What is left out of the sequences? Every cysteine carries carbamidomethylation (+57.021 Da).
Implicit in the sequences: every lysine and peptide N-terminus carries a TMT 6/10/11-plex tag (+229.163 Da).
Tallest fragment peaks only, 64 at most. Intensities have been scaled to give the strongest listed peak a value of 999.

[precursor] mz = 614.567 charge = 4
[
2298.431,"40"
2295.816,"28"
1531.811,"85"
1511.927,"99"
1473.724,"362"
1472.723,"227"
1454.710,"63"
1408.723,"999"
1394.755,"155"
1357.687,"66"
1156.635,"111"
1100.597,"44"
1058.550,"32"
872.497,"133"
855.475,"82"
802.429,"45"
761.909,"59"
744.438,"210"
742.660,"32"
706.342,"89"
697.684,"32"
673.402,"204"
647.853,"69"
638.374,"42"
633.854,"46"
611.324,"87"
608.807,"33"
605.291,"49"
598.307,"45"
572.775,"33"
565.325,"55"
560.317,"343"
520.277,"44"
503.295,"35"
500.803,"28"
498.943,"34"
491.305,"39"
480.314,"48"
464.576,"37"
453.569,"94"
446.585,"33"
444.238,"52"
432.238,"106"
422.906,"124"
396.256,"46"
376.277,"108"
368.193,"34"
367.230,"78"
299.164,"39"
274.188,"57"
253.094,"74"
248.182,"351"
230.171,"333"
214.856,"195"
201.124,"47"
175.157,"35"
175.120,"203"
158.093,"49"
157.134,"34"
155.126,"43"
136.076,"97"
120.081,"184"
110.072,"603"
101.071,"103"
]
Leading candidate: GASCTFAHSQEELEKFR [fairly confident]
Modified residues: only the fixed ones; Matched intensity: 25%; Bond coverage: 5 of 16; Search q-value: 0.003; Protein: Roquin-1 (RC3H1, Q5TC82); Order taken from the database: G1-C4, F6-A7, S9-F16
Peak identities:
  175.120 y1
  1394.755 y9
  1531.811 y10
  605.291 b4
  706.342 b5
  158.093 y1-17
  101.071 imm. Q
  110.072 imm. H
  120.081 imm. F
  230.171 intact tag

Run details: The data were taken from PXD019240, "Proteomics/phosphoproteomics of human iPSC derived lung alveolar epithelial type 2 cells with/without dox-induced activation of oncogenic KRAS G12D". Derived from Homo sapiens. The sample: strain: iPSC line with NKX2-1 GFP and SFTPC tdTomato reporters; material: iPSC-derived alveolar epithelial type 2 cells; genotype: doxycycline-inducible KRAS G12D in AAVS1; extract: whole proteome; tmt mix: doxycycline vs vehicle. Digestion of the proteins employed trypsin. Instrument for these spectra: Q Exactive HF-X. These are deconvoluted peaks, so an ion of higher charge, the precursor included, can appear at its 1+ m/z.